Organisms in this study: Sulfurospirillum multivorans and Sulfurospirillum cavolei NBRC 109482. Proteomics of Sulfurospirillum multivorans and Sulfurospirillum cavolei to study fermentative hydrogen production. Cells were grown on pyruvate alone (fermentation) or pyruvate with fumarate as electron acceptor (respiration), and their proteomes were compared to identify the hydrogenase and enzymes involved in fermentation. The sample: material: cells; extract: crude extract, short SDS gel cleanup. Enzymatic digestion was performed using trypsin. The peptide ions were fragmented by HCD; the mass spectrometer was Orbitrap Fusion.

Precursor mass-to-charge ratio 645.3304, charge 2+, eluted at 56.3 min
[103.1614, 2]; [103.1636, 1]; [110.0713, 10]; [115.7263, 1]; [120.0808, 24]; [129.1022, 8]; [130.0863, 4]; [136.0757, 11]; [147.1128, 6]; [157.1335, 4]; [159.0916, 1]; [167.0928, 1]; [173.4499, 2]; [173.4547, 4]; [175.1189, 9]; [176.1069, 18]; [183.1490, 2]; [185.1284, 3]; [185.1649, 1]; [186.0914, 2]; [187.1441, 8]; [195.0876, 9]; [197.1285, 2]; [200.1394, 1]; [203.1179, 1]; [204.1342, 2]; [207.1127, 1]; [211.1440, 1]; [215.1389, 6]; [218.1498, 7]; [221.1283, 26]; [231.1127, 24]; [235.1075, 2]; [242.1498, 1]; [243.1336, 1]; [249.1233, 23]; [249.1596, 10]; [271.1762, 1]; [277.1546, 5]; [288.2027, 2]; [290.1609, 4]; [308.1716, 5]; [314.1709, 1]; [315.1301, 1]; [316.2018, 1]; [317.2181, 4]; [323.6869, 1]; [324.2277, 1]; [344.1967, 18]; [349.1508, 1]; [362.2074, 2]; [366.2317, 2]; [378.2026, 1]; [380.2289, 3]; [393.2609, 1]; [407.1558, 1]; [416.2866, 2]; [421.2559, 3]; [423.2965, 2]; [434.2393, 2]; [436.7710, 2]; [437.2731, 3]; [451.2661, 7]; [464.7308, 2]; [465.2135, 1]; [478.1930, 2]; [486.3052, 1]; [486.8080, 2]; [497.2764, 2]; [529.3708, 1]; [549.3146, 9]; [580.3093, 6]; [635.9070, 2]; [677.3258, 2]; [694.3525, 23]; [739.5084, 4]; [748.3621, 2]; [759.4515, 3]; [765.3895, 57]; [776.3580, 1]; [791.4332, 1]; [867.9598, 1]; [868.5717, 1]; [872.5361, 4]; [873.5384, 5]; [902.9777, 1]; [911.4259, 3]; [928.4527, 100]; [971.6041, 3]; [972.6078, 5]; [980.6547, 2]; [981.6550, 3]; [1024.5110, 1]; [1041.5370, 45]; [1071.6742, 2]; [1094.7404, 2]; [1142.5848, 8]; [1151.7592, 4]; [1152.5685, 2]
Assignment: FTIYANEYLR
Assignment confidence: near certain
Lower-ranked matches: -
PTMs: none
Formula: C61H88N14O17
Precursor mass error: +0.8 ppm
Share of listed intensity explained: 69%
Backbone bonds with an ion: 9 of 9
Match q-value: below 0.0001
Taxon: Sulfurospirillum multivorans
Precursor neutral mass: 1288.646 Da
Residues whose order the peaks leave open: none
Fragment annotation: 175.1189 y1, 288.2027 y2, 451.2661 y3, 580.3093 y4, 694.3525 y5, 765.3895 y6, 928.4527 y7, 464.7308 y7++, 1041.5370 y8, 1142.5848 y9, 249.1233 b2, 362.2074 b3, 271.1762 y2-NH3, 434.2393 y3-NH3, 677.3258 y5-NH3, 748.3621 y6-NH3, 911.4259 y7-NH3, 1024.5110 y8-NH3, 231.1127 b2-H2O, 344.1967 b3-H2O, 221.1283 a2, 187.1441 TI-CO internal, 197.1285 TI-H2O internal, 207.1127 YA-CO internal, 215.1389 TI internal, 235.1075 YA internal, 249.1596 IY-CO internal, 277.1546 IY internal, 315.1301 ANE internal, 349.1508 YAN internal, 378.2026 TIY internal, 407.1558 NEY internal, 478.1930 YANE internal, 120.0808 immonium F, 136.0757 immonium Y
Likely also present: HGLLQPIIVVAK/2 at m/z 644.41, with 147.1128 y1, 195.0876 b2, 218.1498 y2, 308.1716 b3, 317.2181 y3, 416.2866 y4, 421.2559 b4, 529.3708 y5, 549.3146 b5, 739.5084 y7, 759.4515 b7, 872.5361 b8, 971.6041 b9, 980.6547 y9